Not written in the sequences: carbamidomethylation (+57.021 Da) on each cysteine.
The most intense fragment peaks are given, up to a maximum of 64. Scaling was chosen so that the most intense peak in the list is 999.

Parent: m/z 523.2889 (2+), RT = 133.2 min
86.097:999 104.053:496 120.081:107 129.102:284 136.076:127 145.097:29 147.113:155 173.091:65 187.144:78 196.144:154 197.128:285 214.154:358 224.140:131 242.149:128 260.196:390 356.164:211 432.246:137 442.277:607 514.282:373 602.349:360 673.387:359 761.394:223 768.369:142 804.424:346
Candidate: QLMAGIGDLK
Certainty: 99%
Calculated mass: 1044.5638 Da
Precursor mass error: -0.5 ppm
Intensity explained: 74%
Backbone bonds with an ion: 6 of 9
Neutral mass: 1044.563 Da
Order not fixed by the main ion series: Q1-L2, G5-I6, G7-D8
Matched peaks: 86.097 -> L/I immonium, 104.053 -> M immonium, 129.102 -> y1-H2O, 147.113 -> y1, 214.154 -> a2, 224.140 -> b2-H2O, 242.149 -> b2, 260.196 -> y2, 356.164 -> b3-NH3, 432.246 -> y4, 514.282 -> parent-H2O^2, 602.349 -> y6, 673.387 -> y7, 768.369 -> b8-H2O, 804.424 -> y8

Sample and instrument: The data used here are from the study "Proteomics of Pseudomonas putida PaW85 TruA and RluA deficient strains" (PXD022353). Derived from Pseudomonas putida KT2440. Sample details: strain: PaW85 (KT2440 isogenic); material: whole cells; genotype: wild type; medium: M9 glucose + casamino acids; time: mid-log phase. The digest was prepared with trypsin. MS/MS acquired on LTQ Orbitrap XL.